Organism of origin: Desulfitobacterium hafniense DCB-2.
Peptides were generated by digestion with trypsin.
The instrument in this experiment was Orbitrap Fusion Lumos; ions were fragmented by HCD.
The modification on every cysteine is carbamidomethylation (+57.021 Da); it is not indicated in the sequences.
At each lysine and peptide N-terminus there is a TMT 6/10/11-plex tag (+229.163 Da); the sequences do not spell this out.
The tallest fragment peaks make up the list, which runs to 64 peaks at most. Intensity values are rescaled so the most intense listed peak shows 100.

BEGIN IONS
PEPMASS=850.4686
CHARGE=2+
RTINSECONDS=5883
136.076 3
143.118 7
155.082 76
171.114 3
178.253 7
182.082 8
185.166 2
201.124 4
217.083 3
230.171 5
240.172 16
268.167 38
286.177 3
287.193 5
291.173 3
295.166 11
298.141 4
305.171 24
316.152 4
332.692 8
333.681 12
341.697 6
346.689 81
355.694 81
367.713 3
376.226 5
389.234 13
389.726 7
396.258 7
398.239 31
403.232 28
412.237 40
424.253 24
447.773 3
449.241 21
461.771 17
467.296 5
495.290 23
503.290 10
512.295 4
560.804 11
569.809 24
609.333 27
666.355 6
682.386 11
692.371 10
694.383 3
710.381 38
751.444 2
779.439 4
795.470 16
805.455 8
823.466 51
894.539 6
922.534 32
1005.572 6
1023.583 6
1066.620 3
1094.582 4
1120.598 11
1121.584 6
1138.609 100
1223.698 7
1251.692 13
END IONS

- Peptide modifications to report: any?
  No modification to report.

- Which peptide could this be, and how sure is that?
  GHANTLVTDLPGIY (prob. 99%)

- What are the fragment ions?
  y1 182.082
y2 295.166
y4 449.241
b1 287.193
b2 424.253
b3 495.290
b4 609.333
b5 710.381
b6 823.466
b7 922.534
b7++ 461.771
b8 1023.583
b8++ 512.295
b9 1138.609
b9++ 569.809
b10 1251.692
b5-H2O 692.371
b6-H2O 805.455
b8-H2O 1005.572
b8-H2O++ 503.290
b9-H2O 1120.598
b9-NH3 1121.584
b9-H2O++ 560.804
b12-H2O++ 694.383
a2 396.258
a3 467.296
a5 682.386
a6 795.470
a7 894.539
a10 1223.698
int(GI-CO) 143.118
int(PG) 155.082
int(GI) 171.114
int(VT) 201.124
int(TD) 217.083
int(LPG) 268.167
int(VTD-H2O) 298.141
int(VTD) 316.152
imm Y 136.076
whole tag 230.171